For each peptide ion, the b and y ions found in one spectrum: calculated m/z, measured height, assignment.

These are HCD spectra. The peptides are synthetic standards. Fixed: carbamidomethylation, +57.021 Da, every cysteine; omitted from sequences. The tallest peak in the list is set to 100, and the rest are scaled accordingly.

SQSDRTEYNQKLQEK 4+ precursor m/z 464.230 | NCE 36
517.298 ... 100 <y(4)>
645.393 ... 50 <y(5)>
147.113 ... 43 <y(1)>
216.098 ... 41 <b(2)>
276.155 ... 41 <y(2)>
404.214 ... 28 <y(3)>
546.941 ... 23 <y(13) 3+>
773.452 ... 11 <y(6)>
887.495 ... 9 <y(7)>
525.783 ... 8 <y(8) 2+>
323.200 ... 6 <y(5) 2+>
259.153 ... 5 <y(4) 2+>
444.251 ... 5 <y(7) 2+>
967.412 ... 5 <b(8)>
338.156 ... 4 <b(6) 2+>
479.588 ... 4 <y(11) 3+>
804.348 ... 4 <b(7)>
819.908 ... 3 <y(13) 2+>
303.130 ... 2 <b(3)>
484.209 ... 2 <b(8) 2+>
517.930 ... 2 <y(12) 3+>
574.258 ... 2 <b(5)>
640.828 ... 2 <y(10) 2+>
1050.558 ... 2 <y(8)>
718.878 ... 1 <y(11) 2+>

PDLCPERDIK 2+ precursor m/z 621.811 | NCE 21
515.771 ... 100 <y(8) 2+>
260.197 ... 90 <y(2)>
983.425 ... 69 <b(8)>
757.420 ... 25 <y(6)>
147.113 ... 17 <y(1)>
486.202 ... 16 <b(4)>
548.758 ... 14 <b(9) 2+>
1096.509 ... 13 <b(9)>
213.087 ... 10 <b(2)>
917.451 ... 9 <y(7)>
326.171 ... 8 <b(3)>
492.216 ... 8 <b(8) 2+>
531.325 ... 5 <y(4)>
573.285 ... 5 <y(9) 2+>
712.297 ... 4 <b(6)>
1030.535 ... 4 <y(8)>
459.229 ... 2 <y(7) 2+>
375.224 ... 1 <y(3)>
868.398 ... 1 <b(7)>
1145.562 ... 1 <y(9)>

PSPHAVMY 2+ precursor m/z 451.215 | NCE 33
490.241 ... 100 <b(5)>
245.624 ... 70 <b(5) 2+>
589.309 ... 56 <b(6)>
182.081 ... 53 <y(1)>
295.158 ... 50 <b(6) 2+>
419.204 ... 37 <b(4)>
313.122 ... 35 <y(2)>
210.106 ... 20 <b(4) 2+>
185.092 ... 12 <b(2)>
720.350 ... 8 <b(7)>
620.286 ... 6 <y(5)>
717.339 ... 6 <y(6)>
360.679 ... 3 <b(7) 2+>
804.371 ... 2 <y(7)>

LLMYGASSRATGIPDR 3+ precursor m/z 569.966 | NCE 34
741.362 ... 100 <y(14) 2+>
675.842 ... 61 <y(13) 2+>
594.310 ... 43 <y(12) 2+>
227.175 ... 24 <b(2)>
175.119 ... 22 <y(1)>
797.904 ... 18 <y(15) 2+>
387.199 ... 6 <y(3)>
565.799 ... 6 <y(11) 2+>
729.389 ... 5 <y(7)>
530.281 ... 4 <y(10) 2+>
358.216 ... 3 <b(3)>
486.765 ... 2 <y(9) 2+>
557.304 ... 2 <y(5)>
658.352 ... 2 <y(6)>

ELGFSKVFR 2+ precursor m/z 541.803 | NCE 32
840.473 ... 100 <y(7)>
420.740 ... 92 <y(7) 2+>
636.383 ... 82 <y(5)>
421.256 ... 65 <y(3)>
477.282 ... 46 <y(8) 2+>
549.351 ... 32 <y(4)>
322.187 ... 28 <y(2)>
392.229 ... 23 <y(6) 2+>
175.119 ... 22 <y(1)>
318.695 ... 18 <y(5) 2+>
783.451 ... 17 <y(6)>
243.134 ... 16 <b(2)>
300.155 ... 13 <b(3)>
275.179 ... 3 <y(4) 2+>
953.557 ... 3 <y(8)>
447.224 ... 1 <b(4)>
761.419 ... 1 <b(7)>

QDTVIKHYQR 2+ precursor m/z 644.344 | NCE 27
603.300 ... 100 <y(4)>
731.395 ... 80 <y(5)>
522.801 ... 70 <y(8) 2+>
844.479 ... 50 <y(6)>
466.241 ... 20 <y(3)>
943.547 ... 20 <y(7)>
175.119 ... 10 <y(1)>
244.093 ... 10 <b(2)>
345.140 ... 10 <b(3)>
444.209 ... 10 <b(4)>
580.315 ... 10 <y(9) 2+>
1044.595 ... 10 <y(8)>

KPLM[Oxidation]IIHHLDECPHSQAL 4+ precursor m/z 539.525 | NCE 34
132.102 ... 100 <y(1)>
608.968 ... 40 <b(15) 3+>
651.654 ... 38 <b(16) 3+>
579.957 ... 32 <b(14) 3+>
493.784 ... 23 <b(8) 2+>
675.333 ... 20 <b(17) 3+>
203.139 ... 17 <y(2)>
849.502 ... 16 <b(7)>
550.326 ... 14 <b(9) 2+>
607.839 ... 14 <b(10) 2+>
752.376 ... 13 <b(12) 2+>
672.361 ... 10 <b(11) 2+>
226.155 ... 8 <b(2)>
676.333 ... 6 <y(17) 3+>
869.432 ... 5 <b(14) 2+>
425.254 ... 4 <b(7) 2+>
486.274 ... 4 <b(4)>
599.359 ... 4 <b(5)>
339.239 ... 3 <b(3)>
405.562 ... 3 <b(10) 3+>
712.443 ... 3 <b(6)>
800.902 ... 3 <b(13) 2+>
912.948 ... 3 <b(15) 2+>
555.289 ... 2 <y(5)>
448.576 ... 1 <b(11) 3+>

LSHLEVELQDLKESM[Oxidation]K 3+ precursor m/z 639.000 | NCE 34
338.182 ... 100 <b(3)>
808.420 ... 84 <b(7)>
639.340 ... 72 <b(11) 2+>
580.309 ... 66 <b(5)>
679.377 ... 48 <b(6)>
638.318 ... 46 <y(5)>
147.113 ... 42 <y(1)>
866.429 ... 41 <y(7)>
510.223 ... 37 <y(4)>
201.123 ... 36 <b(2)>
381.180 ... 28 <y(3)>
376.205 ... 27 <y(6) 2+>
451.266 ... 27 <b(4)>
789.408 ... 27 <y(13) 2+>
751.402 ... 25 <y(6)>
732.866 ... 19 <y(12) 2+>
554.289 ... 18 <y(9) 2+>
921.504 ... 18 <b(8)>
994.487 ... 18 <y(8)>
668.345 ... 17 <y(11) 2+>
294.148 ... 12 <y(2)>
618.811 ... 11 <y(10) 2+>
1107.571 ... 11 <y(9)>
1164.589 ... 11 <b(10)>
319.663 ... 9 <y(5) 2+>
1236.614 ... 9 <y(10)>
404.714 ... 6 <b(7) 2+>
857.938 ... 6 <y(14) 2+>
433.718 ... 5 <y(7) 2+>
497.747 ... 5 <y(8) 2+>
461.256 ... 4 <b(8) 2+>
1335.682 ... 4 <y(11)>
340.192 ... 3 <b(6) 2+>
582.798 ... 3 <b(10) 2+>
767.909 ... 3 <b(13) 2+>
901.454 ... 3 <y(15) 2+>
1049.563 ... 3 <b(9)>
1277.674 ... 3 <b(11)>
525.285 ... 2 <b(9) 2+>
1464.725 ... 2 <y(12)>

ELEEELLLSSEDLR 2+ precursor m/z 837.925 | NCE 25
706.337 ... 100 <y(6)>
819.421 ... 84 <y(7)>
932.505 ... 60 <y(8)>
619.305 ... 32 <y(5)>
856.430 ... 31 <b(7)>
743.346 ... 30 <b(6)>
1045.589 ... 30 <y(9)>
1174.631 ... 17 <y(10)>
630.262 ... 16 <b(5)>
1303.674 ... 15 <y(11)>
969.514 ... 14 <b(8)>
243.134 ... 11 <b(2)>
372.177 ... 11 <b(3)>
501.219 ... 10 <b(4)>
288.203 ... 9 <y(2)>
532.273 ... 9 <y(4)>
1432.717 ... 9 <y(12)>
403.230 ... 6 <y(3)>
175.119 ... 5 <y(1)>
1056.546 ... 5 <b(9)>

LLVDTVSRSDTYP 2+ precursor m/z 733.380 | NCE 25
116.071 ... 100 <y(1)>
1350.690 ... 68 <b(12)>
227.175 ... 61 <b(2)>
1187.627 ... 54 <b(11)>
594.317 ... 36 <b(11) 2+>
279.134 ... 35 <y(2)>
1239.585 ... 30 <y(11)>
1140.517 ... 29 <y(10)>
825.374 ... 20 <y(7)>
1025.490 ... 14 <y(9)>
326.244 ... 11 <b(3)>
924.442 ... 11 <y(8)>
1086.579 ... 11 <b(10)>
675.849 ... 9 <b(12) 2+>
441.271 ... 7 <b(4)>
542.318 ... 7 <b(5)>
543.793 ... 7 <b(10) 2+>
884.520 ... 6 <b(8)>
738.342 ... 5 <y(6)>
641.387 ... 4 <b(6)>
971.552 ... 3 <b(9)>
620.296 ... 2 <y(11) 2+>
380.182 ... 1 <y(3)>
1352.669 ... 1 <y(12)>

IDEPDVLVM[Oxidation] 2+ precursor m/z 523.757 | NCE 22
166.053 ... 100 <y(1)>
265.122 ... 40 <y(2)>
881.461 ... 31 <b(8)>
378.206 ... 22 <y(3)>
782.393 ... 21 <b(7)>
669.309 ... 20 <b(6)>
689.354 ... 13 <y(6)>
818.396 ... 13 <y(7)>
358.161 ... 9 <b(3)>
229.118 ... 8 <b(2)>

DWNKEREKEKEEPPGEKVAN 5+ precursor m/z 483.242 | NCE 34
566.941 ... 100 <b(13) 3+>
534.590 ... 88 <b(12) 3+>
133.061 ... 54 <y(1)>
535.262 ... 40 <y(10) 2+>
528.602 ... 38 <y(14) 3+>
302.114 ... 27 <b(2)>
801.381 ... 20 <b(12) 2+>
617.325 ... 19 <y(6)>
661.313 ... 17 <b(16) 3+>
431.261 ... 16 <y(4)>
599.309 ... 12 <y(11) 2+>
727.878 ... 11 <y(13) 2+>
491.576 ... 10 <b(11) 3+>
560.304 ... 10 <y(5)>
991.466 ... 10 <b(16) 2+>
792.399 ... 8 <y(14) 2+>
672.339 ... 6 <b(10) 2+>
357.693 ... 5 <y(7) 2+>
448.562 ... 5 <b(10) 3+>
543.770 ... 5 <b(8) 2+>
704.012 ... 5 <b(17) 3+>
714.378 ... 5 <y(7)>
736.860 ... 5 <b(11) 2+>
406.219 ... 4 <y(8) 2+>
608.291 ... 4 <b(9) 2+>
704.362 ... 4 <y(18) 3+>
849.908 ... 4 <b(13) 2+>
204.098 ... 3 <y(2)>
416.156 ... 3 <b(3)>
479.723 ... 3 <b(7) 2+>
663.830 ... 3 <y(12) 2+>
926.945 ... 3 <b(15) 2+>
303.166 ... 2 <y(3)>
216.134 ... 1 <y(4) 2+>

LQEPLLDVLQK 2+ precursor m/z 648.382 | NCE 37
242.150 ... 100 <b(2)>
925.572 ... 59 <y(8)>
602.351 ... 25 <y(5)>
487.324 ... 24 <y(4)>
388.255 ... 22 <y(3)>
715.435 ... 21 <y(6)>
1054.614 ... 17 <y(9)>
371.193 ... 15 <b(3)>
275.171 ... 14 <y(2)>
828.519 ... 10 <y(7)>
147.113 ... 8 <y(1)>
463.289 ... 7 <y(8) 2+>
468.245 ... 1 <b(4)>